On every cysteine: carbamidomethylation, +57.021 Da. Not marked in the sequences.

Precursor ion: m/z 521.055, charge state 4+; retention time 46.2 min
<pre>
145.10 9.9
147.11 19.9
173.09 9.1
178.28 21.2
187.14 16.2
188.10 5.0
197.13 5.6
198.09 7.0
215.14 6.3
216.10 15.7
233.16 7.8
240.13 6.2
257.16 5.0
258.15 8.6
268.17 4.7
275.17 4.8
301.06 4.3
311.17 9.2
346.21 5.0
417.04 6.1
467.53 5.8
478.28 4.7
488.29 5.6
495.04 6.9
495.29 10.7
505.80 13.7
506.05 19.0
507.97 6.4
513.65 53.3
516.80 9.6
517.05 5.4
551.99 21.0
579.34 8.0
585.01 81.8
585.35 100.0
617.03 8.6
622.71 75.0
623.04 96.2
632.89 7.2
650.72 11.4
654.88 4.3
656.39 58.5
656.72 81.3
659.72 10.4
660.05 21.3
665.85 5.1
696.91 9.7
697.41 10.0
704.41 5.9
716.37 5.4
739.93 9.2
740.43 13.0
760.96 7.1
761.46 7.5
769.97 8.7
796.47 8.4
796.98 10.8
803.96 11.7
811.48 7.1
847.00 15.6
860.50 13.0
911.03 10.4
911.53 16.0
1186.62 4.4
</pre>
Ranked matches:
1. [Carbamyl]-ATLVDHGIRRLTFLVAQK | 0.35
2. anything else | 0.65
Observed mass: 2080.191 Da
Explained peaks:
585.35: y15^3 isotope
623.04: y16^3 isotope
585.01: y15^3
656.72: y17^3 isotope
622.71: y16^3
656.39: y17^3
513.65: y13^3
551.99: y14^3
147.11: y1
216.10: b2
516.80: precursor-NH3^4
311.17: b3-H2O
769.97: y13^2
258.15: y2-NH3
579.34: b15^3
761.46: y13-NH3^2
760.96: y13-H2O^2
198.09: b2-H2O
517.05: precursor-NH3^4 isotope
257.16: y2-H2O
346.21: y3
188.10: a2
275.17: y2

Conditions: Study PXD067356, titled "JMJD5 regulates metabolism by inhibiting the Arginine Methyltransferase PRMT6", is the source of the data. Organisms in this study: Homo sapiens and Mus musculus. Sample details: genotype: JMJD5 wild type. The protease used was trypsin. Spectra were acquired by HCD fragmentation; the instrument was Orbitrap Fusion Lumos.